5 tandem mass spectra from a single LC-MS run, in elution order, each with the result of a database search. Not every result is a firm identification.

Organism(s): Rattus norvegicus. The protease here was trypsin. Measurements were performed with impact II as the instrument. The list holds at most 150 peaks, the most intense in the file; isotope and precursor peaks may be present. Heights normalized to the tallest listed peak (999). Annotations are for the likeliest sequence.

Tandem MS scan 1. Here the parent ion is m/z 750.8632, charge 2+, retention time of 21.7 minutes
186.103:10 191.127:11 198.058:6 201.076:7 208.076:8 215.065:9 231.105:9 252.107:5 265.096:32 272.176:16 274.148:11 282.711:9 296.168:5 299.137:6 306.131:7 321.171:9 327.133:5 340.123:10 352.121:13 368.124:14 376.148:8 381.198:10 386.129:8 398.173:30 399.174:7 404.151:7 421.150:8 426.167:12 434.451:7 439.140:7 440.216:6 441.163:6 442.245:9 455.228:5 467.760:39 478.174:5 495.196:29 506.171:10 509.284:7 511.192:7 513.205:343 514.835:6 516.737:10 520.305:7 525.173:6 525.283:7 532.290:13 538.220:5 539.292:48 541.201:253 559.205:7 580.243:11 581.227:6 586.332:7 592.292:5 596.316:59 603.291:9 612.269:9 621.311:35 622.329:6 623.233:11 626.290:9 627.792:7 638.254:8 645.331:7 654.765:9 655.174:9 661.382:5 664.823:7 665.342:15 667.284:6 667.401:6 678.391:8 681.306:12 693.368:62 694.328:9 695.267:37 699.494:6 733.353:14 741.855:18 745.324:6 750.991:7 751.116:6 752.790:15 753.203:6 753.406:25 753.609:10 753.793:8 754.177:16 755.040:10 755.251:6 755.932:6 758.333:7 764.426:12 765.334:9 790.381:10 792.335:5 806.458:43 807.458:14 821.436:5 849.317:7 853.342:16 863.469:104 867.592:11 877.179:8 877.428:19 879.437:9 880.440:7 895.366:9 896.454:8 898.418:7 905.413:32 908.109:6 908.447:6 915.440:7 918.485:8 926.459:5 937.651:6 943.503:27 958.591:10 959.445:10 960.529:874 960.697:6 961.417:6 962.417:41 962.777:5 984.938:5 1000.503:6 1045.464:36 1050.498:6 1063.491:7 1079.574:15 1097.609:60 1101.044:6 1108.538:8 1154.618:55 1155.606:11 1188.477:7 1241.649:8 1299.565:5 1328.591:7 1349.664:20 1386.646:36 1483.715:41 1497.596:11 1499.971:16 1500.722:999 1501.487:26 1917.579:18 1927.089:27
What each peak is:
272.176 y2
386.129 b5-H2O
442.245 y4
513.205 a6
539.292 y5
541.201 b6
596.316 y6
621.311 y13^2+
638.254 b7
667.284 a8
695.267 b8
741.855 parent-H2O^2+
792.335 b9
806.458 y8
807.458 y8 13C
863.469 y9
905.413 b10
943.503 y10-NH3
960.529 y10
962.417 b11
1154.618 y12
1241.649 y13
1500.722 parent
Assignment: DGSSGHPGPIGPP[Oxidation]GPR [65%]; or anything else [35%]

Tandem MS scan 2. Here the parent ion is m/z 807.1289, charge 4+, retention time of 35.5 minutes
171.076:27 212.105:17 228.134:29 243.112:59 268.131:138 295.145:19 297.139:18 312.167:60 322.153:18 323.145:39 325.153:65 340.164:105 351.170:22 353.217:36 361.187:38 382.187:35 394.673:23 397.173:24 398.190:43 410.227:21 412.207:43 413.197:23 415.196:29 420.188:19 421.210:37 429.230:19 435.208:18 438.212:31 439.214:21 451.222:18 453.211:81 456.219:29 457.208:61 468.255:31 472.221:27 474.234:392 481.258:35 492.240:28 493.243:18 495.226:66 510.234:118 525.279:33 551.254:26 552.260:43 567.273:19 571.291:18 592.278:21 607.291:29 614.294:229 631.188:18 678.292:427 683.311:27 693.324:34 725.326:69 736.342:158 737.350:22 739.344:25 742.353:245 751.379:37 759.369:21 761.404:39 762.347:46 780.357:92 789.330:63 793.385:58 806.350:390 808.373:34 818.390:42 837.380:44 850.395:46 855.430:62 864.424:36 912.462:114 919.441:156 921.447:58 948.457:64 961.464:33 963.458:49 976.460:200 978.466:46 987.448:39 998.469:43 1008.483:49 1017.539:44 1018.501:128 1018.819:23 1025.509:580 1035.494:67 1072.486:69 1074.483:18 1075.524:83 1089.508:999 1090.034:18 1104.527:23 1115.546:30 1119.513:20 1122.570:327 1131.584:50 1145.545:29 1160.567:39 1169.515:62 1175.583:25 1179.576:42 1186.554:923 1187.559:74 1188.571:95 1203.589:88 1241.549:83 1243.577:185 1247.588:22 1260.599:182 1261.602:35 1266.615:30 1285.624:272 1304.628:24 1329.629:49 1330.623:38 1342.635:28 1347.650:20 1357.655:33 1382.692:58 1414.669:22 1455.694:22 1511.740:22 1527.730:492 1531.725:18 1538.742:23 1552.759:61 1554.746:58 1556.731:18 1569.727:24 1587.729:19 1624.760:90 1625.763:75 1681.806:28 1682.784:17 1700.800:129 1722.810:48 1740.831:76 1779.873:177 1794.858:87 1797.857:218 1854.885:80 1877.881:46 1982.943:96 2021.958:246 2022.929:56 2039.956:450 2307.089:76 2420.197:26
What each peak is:
171.076 P[Oxidation]G internal
243.112 b4
268.131 GPP[Oxidation] internal
312.167 a5
322.153 b5-H2O
325.153 GPP[Oxidation]G internal
340.164 b5
361.187 y3
394.673 y7-H2O^2+
397.173 P[Oxidation]GPE internal
435.208 b6-H2O
451.222 y8-H2O^2+
453.211 b6
456.219 y4-H2O
457.208 y4-NH3
474.234 y4
493.243 PAGPP[Oxidation]G internal
510.234 b7
551.254 PP[Oxidation]GPEG internal
607.291 b8
614.294 y6-CH4SO
678.292 y6
736.342 y15-NH3^2+
742.353 y7-CH4SO
789.330 y7-NH3
912.462 y9-CH4SO
919.441 y8
948.457 b23^2+
976.460 y9
978.466 b12
1025.509 y10-CH4SO
1035.494 b13
1072.486 y10-NH3
1089.508 y10
1145.545 b28-NH3^2+
1169.515 y11-NH3
1175.583 a15
1179.576 y25-H2O^2+
1186.554 y11
1187.559 y11 13C
1188.571 y25^2+
1203.589 b15
1243.577 y12
1260.599 b16
1261.602 b16 13C
1266.615 y13-CH4SO
1357.655 b17
1511.740 y33-H2O^2+
1527.730 b19
1624.760 b20
1625.763 b20 13C
1794.858 b22
1877.881 b23-H2O
1982.943 b24
2021.958 b25-H2O
2022.929 y21
2039.956 b25
2307.089 b28
2420.197 b29
Assignment: GGAGPP[Oxidation]GPEGGKGPAGPP[Oxidation]GPP[Oxidation]GTSGPP[Oxidation]GLQGM[Oxidation]P[Oxidation]GER [60%]; or GGAGPP[Oxidation]GPEGGKGPAGPP[Oxidation]GP[Oxidation]PGTSGPP[Oxidation]GLQGM[Oxidation]P[Oxidation]GER [10%]; or anything else [30%]

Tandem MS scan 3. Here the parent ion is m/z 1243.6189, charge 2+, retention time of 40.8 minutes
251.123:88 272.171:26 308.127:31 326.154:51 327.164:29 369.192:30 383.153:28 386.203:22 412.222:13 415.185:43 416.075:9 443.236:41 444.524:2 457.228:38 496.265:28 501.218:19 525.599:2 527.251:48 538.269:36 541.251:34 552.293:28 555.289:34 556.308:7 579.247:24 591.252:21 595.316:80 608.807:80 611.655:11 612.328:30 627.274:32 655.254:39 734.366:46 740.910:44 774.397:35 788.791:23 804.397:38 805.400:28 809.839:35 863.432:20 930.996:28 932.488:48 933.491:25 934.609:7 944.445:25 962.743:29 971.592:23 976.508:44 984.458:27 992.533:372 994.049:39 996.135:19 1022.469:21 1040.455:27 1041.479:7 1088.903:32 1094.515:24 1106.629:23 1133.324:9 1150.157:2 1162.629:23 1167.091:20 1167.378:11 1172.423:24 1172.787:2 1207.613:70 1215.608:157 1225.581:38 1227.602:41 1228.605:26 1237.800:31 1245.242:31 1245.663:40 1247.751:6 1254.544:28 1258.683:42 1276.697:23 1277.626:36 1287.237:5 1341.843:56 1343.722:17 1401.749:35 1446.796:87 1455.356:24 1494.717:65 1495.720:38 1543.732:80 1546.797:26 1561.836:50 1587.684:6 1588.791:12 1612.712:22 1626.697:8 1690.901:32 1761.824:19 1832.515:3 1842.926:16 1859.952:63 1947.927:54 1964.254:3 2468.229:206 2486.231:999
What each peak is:
272.171 y2
538.269 y5-NH3
555.289 y5
627.274 b8
804.397 b18^2+
992.533 y10
1022.469 b12-H2O
1040.455 b12
1162.629 y12
1446.796 y15
1494.717 b17
1495.720 b17 13C
1761.824 b20
1842.926 y19-NH3
1859.952 y19
2486.231 parent
Assignment: GPP[Oxidation]GSAGSP[Oxidation]GKDGLNGLP[Oxidation]GPIGP[Oxidation]P[Oxidation]GPR [30%]; or anything else [70%]

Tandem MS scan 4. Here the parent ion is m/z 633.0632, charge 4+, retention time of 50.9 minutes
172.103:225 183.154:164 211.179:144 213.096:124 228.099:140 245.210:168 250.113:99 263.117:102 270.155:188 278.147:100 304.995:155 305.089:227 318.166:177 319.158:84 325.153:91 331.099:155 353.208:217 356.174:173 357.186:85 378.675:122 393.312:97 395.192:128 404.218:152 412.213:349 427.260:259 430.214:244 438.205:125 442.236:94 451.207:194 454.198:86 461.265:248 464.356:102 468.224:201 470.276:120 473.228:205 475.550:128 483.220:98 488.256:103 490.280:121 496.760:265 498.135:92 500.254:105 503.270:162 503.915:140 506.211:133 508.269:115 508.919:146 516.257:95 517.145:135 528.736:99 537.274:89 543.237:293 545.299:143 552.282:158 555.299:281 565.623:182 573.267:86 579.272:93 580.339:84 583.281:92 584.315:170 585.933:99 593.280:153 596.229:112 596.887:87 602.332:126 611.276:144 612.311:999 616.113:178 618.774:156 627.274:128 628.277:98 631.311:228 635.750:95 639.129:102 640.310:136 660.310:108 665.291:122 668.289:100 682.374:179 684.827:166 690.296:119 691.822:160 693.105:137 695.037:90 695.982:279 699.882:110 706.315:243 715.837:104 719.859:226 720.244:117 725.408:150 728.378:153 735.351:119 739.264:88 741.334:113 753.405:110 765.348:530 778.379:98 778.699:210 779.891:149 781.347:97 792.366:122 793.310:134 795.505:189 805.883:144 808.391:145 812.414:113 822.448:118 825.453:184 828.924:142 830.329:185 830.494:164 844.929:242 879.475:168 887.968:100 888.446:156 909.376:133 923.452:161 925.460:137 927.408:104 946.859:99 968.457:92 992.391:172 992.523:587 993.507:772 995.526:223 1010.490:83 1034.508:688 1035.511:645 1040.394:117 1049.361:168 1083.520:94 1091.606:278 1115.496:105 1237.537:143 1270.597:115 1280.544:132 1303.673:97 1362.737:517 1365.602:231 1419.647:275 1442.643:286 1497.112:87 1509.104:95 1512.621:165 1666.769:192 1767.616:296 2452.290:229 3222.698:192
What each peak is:
278.147 y5^2+
442.236 y4
473.228 y15^3+
488.256 y10-NH3^2+
496.760 y10^2+
555.299 y5
612.311 y6
691.822 b16-H2O^2+
725.408 y7
812.414 b9
822.448 y8
879.475 y9
992.523 y10
Assignment: GPVGPHGPP[Oxidation]GKDGSSGHP[Oxidation]GPIGP[Oxidation]P[Oxidation]GPR [30%]; or anything else [70%]

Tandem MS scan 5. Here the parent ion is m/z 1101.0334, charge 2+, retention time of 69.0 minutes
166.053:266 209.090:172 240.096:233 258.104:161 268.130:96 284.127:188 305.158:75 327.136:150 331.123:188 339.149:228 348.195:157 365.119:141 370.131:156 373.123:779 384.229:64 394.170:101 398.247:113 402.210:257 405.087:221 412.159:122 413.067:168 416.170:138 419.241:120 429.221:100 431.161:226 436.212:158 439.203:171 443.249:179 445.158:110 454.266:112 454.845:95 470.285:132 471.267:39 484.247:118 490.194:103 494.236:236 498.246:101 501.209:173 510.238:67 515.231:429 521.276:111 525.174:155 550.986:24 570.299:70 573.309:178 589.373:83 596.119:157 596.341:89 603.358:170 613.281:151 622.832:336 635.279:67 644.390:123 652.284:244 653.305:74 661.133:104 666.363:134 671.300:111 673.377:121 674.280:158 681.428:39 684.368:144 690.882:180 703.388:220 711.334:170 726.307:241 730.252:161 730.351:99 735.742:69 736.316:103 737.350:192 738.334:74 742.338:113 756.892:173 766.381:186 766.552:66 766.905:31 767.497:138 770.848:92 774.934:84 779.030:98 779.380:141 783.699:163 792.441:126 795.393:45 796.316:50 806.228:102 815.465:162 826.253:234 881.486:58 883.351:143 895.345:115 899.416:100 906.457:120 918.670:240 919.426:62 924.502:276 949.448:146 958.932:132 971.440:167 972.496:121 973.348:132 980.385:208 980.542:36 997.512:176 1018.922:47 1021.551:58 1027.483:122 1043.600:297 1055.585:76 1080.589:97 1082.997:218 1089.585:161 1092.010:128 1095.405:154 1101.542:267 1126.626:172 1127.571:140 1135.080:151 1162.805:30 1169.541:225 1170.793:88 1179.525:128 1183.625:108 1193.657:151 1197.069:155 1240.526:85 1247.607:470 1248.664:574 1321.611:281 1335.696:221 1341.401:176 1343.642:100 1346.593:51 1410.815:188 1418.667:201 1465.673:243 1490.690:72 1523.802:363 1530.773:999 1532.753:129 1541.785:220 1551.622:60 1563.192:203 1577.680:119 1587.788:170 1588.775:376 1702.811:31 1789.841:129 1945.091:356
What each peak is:
305.158 y2-NH3
402.210 y3-NH3
419.241 y3
671.300 b8
792.441 y6
1530.773 y14
1587.788 y15
1702.811 y16
1789.841 y17
Assignment: AGLP[Oxidation]GSDGP[Oxidation]P[Oxidation]GPP[Oxidation]GTSLM[Oxidation]LPFR [20%]; or AGLP[Oxidation]GSDGPP[Oxidation]GP[Oxidation]P[Oxidation]GTSLM[Oxidation]LPFR [20%]; or anything else [60%]